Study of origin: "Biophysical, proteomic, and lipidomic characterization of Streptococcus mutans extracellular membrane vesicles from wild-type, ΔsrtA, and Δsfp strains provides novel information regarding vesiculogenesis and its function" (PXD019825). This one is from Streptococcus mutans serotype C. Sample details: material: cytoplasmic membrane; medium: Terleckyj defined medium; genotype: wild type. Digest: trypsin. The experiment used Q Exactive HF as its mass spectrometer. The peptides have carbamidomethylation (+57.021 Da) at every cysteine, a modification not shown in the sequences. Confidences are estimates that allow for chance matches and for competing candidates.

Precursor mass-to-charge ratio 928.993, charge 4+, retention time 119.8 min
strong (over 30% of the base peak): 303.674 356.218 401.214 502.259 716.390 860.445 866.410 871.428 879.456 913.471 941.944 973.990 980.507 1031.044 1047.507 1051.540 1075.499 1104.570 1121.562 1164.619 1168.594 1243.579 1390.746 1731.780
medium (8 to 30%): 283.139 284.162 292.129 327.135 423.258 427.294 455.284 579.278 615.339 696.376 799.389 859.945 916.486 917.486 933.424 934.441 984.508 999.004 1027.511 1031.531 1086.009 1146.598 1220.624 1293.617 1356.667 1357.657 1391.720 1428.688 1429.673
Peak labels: y3+ (401.214), y4+ (502.259), y5+ (615.339), y6+ (716.390), y7+ (879.456), y8+ (980.507), y9+ (1051.540), y10+ (1164.619), b3+ (356.218), b4+ (455.284), y10-H2O+ (1146.598)
Peptide call: LELVPVTTQTREPLMDNGQVDLVIATYTITPER (high)
Mods: none; Chemical formula: C163H270N42O54S; Intensity explained: 32%; Bonds covered: 10 of 32; Protein: Transporter substrate-binding domain-containing protein (IGS65_001110, A0AAX1K2U7); Position in protein: 85-117; Protein's organism: Streptococcus mutans; Measured neutral mass: 3711.943 Da